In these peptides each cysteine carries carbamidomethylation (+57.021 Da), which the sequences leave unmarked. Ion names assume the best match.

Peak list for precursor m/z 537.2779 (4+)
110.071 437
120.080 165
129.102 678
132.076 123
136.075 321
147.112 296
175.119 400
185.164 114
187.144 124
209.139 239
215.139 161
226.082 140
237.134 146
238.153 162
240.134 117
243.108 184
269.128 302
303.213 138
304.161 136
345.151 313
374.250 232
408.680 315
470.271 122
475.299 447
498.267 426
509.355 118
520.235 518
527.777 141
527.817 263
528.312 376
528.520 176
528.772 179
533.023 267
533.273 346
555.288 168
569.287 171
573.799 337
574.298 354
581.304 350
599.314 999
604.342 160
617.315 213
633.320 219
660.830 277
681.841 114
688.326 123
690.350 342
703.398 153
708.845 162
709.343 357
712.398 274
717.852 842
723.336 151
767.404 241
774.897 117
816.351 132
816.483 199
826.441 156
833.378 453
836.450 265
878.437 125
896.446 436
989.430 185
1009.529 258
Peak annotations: y1 +R = 175.12, y2 +K = 303.21, y3 +A = 374.25, y4 +T = 475.30, y4²⁺ = 238.15, y5 +E = 604.34, y6 +Y = 767.40, y7 +E = 896.45, y8 +I = 1009.53, y9²⁺ +H = 573.80, y10²⁺ +S = 617.32, y11²⁺ +S = 660.83, y12²⁺ +N = 717.85, b4 = 498.27, b5 +T = 599.31, b6 +I = 712.40, b7 +N = 826.44, b10²⁺ +SSH = 569.29, b12²⁺ +IE = 690.35, y7-H2O = 878.44, y12-H2O²⁺ = 708.85, y12-NH3²⁺ = 709.34, b5-H2O = 581.30, b12-NH3²⁺ = 681.84, a4 = 470.27, prec-NH3⁴⁺ = 533.02, int(IT-CO) = 187.14, int(IT) = 215.14, imm. H = 110.07, imm. Y = 136.08, prec-NH3⁴⁺ 13C = 533.27, y9²⁺ 13C = 574.30
Peptide: [Acetyl]-ERGITINSSHIEYETAKR (0.65)
Neutral mass: 2145.082 Da

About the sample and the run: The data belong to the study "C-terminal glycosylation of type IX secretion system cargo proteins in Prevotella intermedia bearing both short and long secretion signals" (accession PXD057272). The origin of the sample is Prevotella intermedia ATCC 25611 = DSM 20706. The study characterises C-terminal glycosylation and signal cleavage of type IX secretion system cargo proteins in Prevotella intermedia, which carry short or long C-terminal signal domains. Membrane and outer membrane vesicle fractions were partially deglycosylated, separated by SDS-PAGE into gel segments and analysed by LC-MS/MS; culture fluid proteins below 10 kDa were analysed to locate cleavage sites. The sample: strain: ATCC 25611; medium: brain-heart infusion and tryptic soy broth with hemin, vitamin K and cysteine; time: 24 h growth. Peptides were generated by digestion with trypsin. The instrument was Orbitrap Fusion Lumos.